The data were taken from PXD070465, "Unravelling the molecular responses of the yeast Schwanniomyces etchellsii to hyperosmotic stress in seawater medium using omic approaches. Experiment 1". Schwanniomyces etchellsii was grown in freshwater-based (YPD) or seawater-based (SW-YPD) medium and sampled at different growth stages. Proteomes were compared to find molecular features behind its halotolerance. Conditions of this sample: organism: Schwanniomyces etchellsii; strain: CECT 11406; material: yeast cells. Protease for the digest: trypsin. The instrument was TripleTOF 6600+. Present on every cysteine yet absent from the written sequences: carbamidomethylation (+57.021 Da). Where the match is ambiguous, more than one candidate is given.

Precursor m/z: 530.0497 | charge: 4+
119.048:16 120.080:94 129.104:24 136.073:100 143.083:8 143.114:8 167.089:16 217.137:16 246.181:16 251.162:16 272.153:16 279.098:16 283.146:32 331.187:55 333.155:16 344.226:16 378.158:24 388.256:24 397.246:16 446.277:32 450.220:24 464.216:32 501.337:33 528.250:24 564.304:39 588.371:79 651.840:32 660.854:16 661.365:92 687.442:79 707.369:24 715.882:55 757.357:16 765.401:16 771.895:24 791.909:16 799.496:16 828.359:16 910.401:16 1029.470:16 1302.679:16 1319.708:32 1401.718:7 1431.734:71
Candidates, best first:
1) KVAFIDIGHSSFQVSIAAVK - 0.90
Modifications: none; Elemental formula: C98H157N25O27; Explained intensity: 40%; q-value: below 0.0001; Observed mass: 2116.170 Da; Order not fixed by the main ion series: K1-F4, I5-F12, V19-K20
What each peak is:
ion	m/z
immonium F	120.080
y6	588.371
y7	687.442
b13^2	715.882
y5	501.337
b4	446.277
b12^2	651.840
y1-H2O	129.104
y4	388.256
b13-NH3^2	707.369
y2	246.181
y7^2	344.226
b14^2	765.401
b12	1302.679